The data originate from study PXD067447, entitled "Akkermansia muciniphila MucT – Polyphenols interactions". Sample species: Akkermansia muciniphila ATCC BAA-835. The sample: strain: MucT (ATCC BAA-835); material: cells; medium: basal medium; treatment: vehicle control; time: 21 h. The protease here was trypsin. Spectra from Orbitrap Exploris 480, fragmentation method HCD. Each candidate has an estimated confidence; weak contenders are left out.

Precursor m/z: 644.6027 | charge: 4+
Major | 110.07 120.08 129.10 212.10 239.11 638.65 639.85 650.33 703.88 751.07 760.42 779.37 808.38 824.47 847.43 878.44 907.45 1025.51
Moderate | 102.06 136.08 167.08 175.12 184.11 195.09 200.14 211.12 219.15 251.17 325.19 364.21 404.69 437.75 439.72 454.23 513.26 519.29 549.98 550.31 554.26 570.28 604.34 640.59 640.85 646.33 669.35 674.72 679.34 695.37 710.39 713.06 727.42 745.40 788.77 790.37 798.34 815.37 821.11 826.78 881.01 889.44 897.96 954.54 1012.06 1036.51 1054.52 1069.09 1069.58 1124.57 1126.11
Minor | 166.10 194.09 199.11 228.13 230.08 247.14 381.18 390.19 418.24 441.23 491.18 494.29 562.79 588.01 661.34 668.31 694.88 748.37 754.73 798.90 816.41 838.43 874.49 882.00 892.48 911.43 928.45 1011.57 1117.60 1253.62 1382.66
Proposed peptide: PNINDNFLKLQAGYLFPEIGRR (99%)
Formula: C118H183N33O32
Calculated mass: 2574.3707 Da
Cleavages seen: 17 of 21
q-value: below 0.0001
Measured neutral mass: 2574.382 Da
Assigned peaks: {"y13^2": 760.42, "immonium F": 120.08, "y12^2": 703.88, "b2": 212.10, "y14^2": 824.47, "y11^2": 639.85, "y19^3": 751.07, "y20^3": 788.77, "y10^2": 604.34, "y19^2": 1126.11, "y15^2": 881.01, "y21^3": 826.78, "y6^2": 364.21, "y6": 727.42, "y12-NH3^2": 695.37, "NI-CO internal": 200.14, "immonium E": 102.06, "y17^3": 674.72, "immonium Y": 136.08, "y14^3": 549.98, "y1": 175.12, "y6-NH3": 710.39, "y18^2": 1069.09, "y18^3": 713.06, "b3": 325.19, "y7^2": 437.75, "b7-NH3": 798.34, "a2": 184.11, "b5": 554.26, "y4^2": 251.17, "b7": 815.37, "y16^2": 954.54, "NDNF internal": 491.18, "y8^2": 494.29, "y19-NH3^2": 1117.60, "b8-NH3": 911.43, "b8": 928.45, "y17^2": 1011.57, "NI internal": 228.13, "b6": 668.31, "ND internal": 230.08, "b2-H2O": 194.09, "y12-H2O^2": 694.88, "y7": 874.49}
Likely interfering peptide: HTPTLEEVFVEMTRKD (3+), giving b2 239.11, y3 418.24, y4 519.29, y5 650.33, b6 679.34, y6 779.37, b7 808.38, y7 878.44, b8 907.45, y8 1025.51, b9 1054.52, y9 1124.57, y10 1253.62, y11 1382.66